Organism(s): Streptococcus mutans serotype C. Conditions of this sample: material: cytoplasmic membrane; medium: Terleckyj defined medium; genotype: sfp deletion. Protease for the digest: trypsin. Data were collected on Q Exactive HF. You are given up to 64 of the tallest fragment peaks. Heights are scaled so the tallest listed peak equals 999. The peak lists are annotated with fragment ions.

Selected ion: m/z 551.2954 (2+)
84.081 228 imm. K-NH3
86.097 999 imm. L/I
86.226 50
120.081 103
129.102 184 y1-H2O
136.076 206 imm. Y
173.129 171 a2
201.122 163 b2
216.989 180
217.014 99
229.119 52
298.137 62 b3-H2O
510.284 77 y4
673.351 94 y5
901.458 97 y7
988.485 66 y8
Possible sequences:
#1 LSDIYSYLK: 0.99
Calculated monoisotopic mass: 1100.5754 Da
Mass error: +0.8 ppm
Backbone bonds with an ion: 4 of 8
Measured neutral mass: 1100.576 Da
Order taken from the database: D3-I4, S6-K9